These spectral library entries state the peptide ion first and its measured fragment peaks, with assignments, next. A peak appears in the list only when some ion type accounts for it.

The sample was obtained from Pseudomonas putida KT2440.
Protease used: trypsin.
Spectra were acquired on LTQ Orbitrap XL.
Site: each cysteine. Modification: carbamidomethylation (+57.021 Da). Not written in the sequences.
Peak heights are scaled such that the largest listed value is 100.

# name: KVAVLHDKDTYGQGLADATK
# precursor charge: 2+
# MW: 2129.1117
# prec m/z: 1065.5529
319.197 32 "y3"; 434.222 6 "y4"; 505.263 6 "y5"; 511.356 12 "b5"; 648.416 20 "b6";
657.356 53 "y7-H2O"; 675.367 6 "y7"; 763.446 13 "b7"; 906.471 23 "b17^2"; 941.981 6 "b18^2";
992.498 30 "b19^2"; 1001.502 14 "y19^2"; 1002.006 29 "y19^2 M+1"; 1006.555 6 "b9"; 1056.550 52 "p-H2O^2";
1057.048 100 "p-NH3^2"; 1124.548 6 "y11"; 1239.594 6 "y12"; 1367.684 13 "y13"; 1482.707 15 "y14";
1619.752 27 "y15"; 1732.836 6 "y16"
Est. probability: 90%

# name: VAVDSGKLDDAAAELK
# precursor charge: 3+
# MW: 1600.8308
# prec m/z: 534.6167
129.102 63 "y1-H2O"; 143.117 100 "a2"; 147.112 28 "y1"; 171.112 92 "b2"; 260.196 38 "y2";
602.347 4 "y6"; 609.320 44 "y12^2"; 666.834 76 "y13^2"; 716.369 62 "y14^2"; 751.887 50 "y15^2";
832.400 21 "y8"; 945.493 27 "y9"
Est. probability: 99%